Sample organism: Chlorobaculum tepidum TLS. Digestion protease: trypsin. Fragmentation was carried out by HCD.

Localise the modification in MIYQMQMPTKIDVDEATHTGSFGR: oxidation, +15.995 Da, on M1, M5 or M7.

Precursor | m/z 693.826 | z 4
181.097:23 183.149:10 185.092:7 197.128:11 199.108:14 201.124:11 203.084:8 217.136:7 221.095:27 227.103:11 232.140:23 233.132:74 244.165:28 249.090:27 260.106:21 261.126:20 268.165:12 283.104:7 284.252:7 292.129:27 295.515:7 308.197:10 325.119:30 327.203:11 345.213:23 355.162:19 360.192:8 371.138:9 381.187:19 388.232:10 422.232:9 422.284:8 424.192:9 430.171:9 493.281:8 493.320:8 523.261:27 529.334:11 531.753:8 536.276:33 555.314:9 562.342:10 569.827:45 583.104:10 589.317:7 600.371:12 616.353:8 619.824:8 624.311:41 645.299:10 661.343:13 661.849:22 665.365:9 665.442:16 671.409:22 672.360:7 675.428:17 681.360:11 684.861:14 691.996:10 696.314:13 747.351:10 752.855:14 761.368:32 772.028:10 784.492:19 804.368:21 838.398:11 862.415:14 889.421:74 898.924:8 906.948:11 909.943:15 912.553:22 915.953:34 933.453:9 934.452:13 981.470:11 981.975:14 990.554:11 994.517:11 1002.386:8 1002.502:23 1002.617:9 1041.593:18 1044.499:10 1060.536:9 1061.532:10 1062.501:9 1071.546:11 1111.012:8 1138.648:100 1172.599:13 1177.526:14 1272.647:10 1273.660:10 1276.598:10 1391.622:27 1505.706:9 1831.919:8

Evidence: b2 at 261.126, b3 at 424.192 and y20^2+ at 1111.012. Fits M1. Does not fit M5. The evidence from b2 at 261.126, b3 at 424.192 and y18^2+ at 981.470 fits M1 and not M7. The location is M1: M[Oxidation]IYQMQMPTKIDVDEATHTGSFGR.

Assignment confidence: 99%
Peak identities:
232.140: y2 +GR
523.261: y5 +GSF
624.311: y6 +T
761.368: y7 +H
381.187: y7^2+
862.415: y8 +T
933.453: y9 +A
1062.501: y10 +E
531.753: y10^2+
1177.526: y11 +D
1276.598: y12 +V
1391.622: y13 +D
696.314: y13^2+
752.855: y14^2+ +I
915.953: y17^2+ +PTK
981.470: y18^2+ +M
1111.012: y20^2+ +MQ
261.126: b2 +M[Oxidation]I
424.192: b3 +Y
906.948: y17-18^2+
197.128: b2-64
360.192: b3-64
747.351: b6-64
233.132: a2
292.129: int(GSF)
327.203: int(PTK)
555.314: int(PTKID)
981.975: y18^2+ 13C
Likely also present: M[Oxidation]TPEQLAAAITPK, 2+, precursor 693.87. Ions: y2 244.165, b2 249.090, y3 345.213, y5 529.334, y6 600.371, y7 671.409, y8 784.492, y9 912.553, y10 1041.593, y11 1138.648